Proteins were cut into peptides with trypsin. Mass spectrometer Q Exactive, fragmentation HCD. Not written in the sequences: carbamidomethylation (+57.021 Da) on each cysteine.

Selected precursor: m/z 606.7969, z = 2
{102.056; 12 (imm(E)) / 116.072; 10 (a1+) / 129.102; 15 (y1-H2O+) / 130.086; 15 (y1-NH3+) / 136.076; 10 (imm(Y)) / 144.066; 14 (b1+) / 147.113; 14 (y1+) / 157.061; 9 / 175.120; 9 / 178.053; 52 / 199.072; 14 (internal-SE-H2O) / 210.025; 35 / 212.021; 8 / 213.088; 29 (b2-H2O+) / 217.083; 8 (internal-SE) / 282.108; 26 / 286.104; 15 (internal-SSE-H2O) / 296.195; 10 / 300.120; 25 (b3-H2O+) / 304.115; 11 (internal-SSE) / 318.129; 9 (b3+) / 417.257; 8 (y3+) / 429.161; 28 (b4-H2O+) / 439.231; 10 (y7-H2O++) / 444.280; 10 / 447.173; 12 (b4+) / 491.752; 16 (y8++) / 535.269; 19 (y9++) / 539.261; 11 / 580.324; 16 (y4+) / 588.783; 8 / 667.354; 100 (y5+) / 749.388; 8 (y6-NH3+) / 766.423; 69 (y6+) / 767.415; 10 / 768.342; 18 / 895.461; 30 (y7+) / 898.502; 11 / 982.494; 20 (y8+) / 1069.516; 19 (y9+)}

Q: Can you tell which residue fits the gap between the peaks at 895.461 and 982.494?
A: Observed 87.033, residue mass 87.032, matched to serine (S).

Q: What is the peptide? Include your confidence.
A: (ac)-TSSEVSYNRK (confidence 0.99)

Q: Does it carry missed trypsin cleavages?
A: Missed cleavages: 1; C-terminal to R9.

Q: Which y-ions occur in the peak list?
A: y1, y3, y4, y5, y6, y7, y8 and y9.